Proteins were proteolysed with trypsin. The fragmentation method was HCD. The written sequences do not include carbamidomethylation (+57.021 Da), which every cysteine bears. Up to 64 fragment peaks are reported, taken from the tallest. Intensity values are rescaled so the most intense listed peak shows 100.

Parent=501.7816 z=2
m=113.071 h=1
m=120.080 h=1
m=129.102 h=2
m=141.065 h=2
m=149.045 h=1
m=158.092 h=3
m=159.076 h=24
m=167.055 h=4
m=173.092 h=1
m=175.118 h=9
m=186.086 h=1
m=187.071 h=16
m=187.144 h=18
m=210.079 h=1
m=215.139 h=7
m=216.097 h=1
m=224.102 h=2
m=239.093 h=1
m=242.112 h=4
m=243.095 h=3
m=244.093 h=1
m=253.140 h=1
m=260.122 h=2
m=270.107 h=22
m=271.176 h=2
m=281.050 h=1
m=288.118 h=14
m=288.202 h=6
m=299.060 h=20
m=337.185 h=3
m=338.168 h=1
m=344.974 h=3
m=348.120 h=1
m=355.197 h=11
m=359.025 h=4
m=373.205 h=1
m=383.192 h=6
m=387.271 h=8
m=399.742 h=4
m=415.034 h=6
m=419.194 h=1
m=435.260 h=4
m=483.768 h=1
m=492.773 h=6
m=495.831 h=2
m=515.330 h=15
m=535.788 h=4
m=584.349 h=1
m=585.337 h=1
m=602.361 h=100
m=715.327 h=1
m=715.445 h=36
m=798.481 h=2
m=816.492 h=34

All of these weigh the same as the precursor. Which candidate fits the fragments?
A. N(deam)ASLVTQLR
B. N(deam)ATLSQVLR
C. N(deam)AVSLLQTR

Option B, N(deam)ATLSQVLR.

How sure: 99%
Peak labels: 158.092 is y1-17; 159.076 is a2; 173.092 is AT internal; 175.118 is y1; 187.071 is b2; 187.144 is TL-28 internal; 215.139 is TL internal; 216.097 is SQ internal; 260.122 is a3; 270.107 is b3-18; 271.176 is y2-17; 288.118 is b3; 288.202 is y2; 373.205 is ATLS internal; 383.192 is b4-18; 387.271 is y3; 399.742 is y7-18^2+; 435.260 is y8-18^2+; 492.773 is precursor-18^2+; 515.330 is y4; 584.349 is y5-18; 585.337 is y5-17; 602.361 is y5; 715.445 is y6; 798.481 is y7-18; 816.492 is y7